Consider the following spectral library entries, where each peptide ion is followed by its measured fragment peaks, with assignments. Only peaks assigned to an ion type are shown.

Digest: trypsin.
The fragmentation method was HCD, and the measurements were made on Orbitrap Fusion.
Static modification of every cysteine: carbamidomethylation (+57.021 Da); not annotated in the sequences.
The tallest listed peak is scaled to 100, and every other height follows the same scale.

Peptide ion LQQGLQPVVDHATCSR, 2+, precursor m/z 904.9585
242.150 = 22% (b2)
299.171 = 13% (int(QGL))
370.208 = 7% (b3)
409.220 = 5% (b4-H2O)
410.202 = 15% (b4-NH3)
427.229 = 17% (b4)
512.318 = 10% (a5)
523.230 = 4% (y4)
523.289 = 6% (b5-NH3)
540.314 = 10% (b5)
571.275 = 6% (y10(2+))
571.775 = 6% (y10(2+) iso1)
594.265 = 9% (y5)
626.792 = 9% (y11-NH3(2+))
668.370 = 10% (b6)
720.356 = 5% (y13(2+))
731.324 = 28% (y6)
775.381 = 6% (y14-H2O(2+))
775.874 = 13% (y14-NH3(2+))
784.385 = 9% (y14(2+))
846.351 = 17% (y7)
896.446 = 10% (precursor-NH3(2+))
945.418 = 11% (y8)
1141.540 = 100% (y10)
1252.574 = 7% (y11-NH3)
1269.599 = 18% (y11)
1439.702 = 9% (y13)
1567.766 = 5% (y14)
Confidence: very strong

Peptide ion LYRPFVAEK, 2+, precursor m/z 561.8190
120.081 = 14% (F immonium)
129.102 = 83% (y1-H2O)
130.086 = 64% (y1-NH3)
136.076 = 38% (Y immonium)
147.113 = 100% (y1)
173.092 = 10% (int(AE-CO))
201.087 = 10% (int(AE))
249.160 = 12% (a2)
258.145 = 53% (y2-H2O)
276.155 = 34% (y2)
347.192 = 33% (y3)
424.245 = 14% (b7(2+))
433.255 = 31% (b3)
552.813 = 15% (precursor-H2O(2+))
677.378 = 28% (b5)
690.380 = 20% (y6)
748.449 = 28% (a6)
776.445 = 59% (b6)
819.488 = 27% (a7)
847.482 = 94% (b7)
948.528 = 35% (a8)
976.524 = 78% (b8)
Confidence: very strong

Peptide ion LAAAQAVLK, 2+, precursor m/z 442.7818
129.102 = 34% (y1-H2O)
130.086 = 17% (y1-NH3)
143.082 = 10% (int(AA))
147.113 = 27% (y1)
157.134 = 100% (a2)
185.128 = 74% (b2)
200.103 = 12% (int(AQ))
256.165 = 13% (b3)
260.197 = 20% (y2)
271.140 = 24% (int(AAQ))
299.172 = 8% (int(QAV))
342.177 = 48% (int(AAAQ))
359.265 = 16% (y3)
370.209 = 8% (int(AQAV))
430.302 = 17% (y4)
541.335 = 9% (y5-NH3)
558.361 = 15% (y5)
629.398 = 33% (y6)
700.434 = 79% (y7)
771.471 = 54% (y8)
Confidence: very strong

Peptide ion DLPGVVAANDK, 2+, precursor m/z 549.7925
129.102 = 26% (y1-H2O)
130.086 = 9% (y1-NH3)
147.113 = 12% (y1)
155.082 = 27% (int(PG))
201.123 = 69% (a2)
254.150 = 21% (int(PGV))
376.182 = 8% (y3)
435.737 = 100% (y9(2+))
447.220 = 9% (y4)
518.256 = 21% (y5)
617.326 = 36% (y6)
716.392 = 13% (y7)
773.414 = 34% (y8)
870.469 = 24% (y9)
Confidence: very strong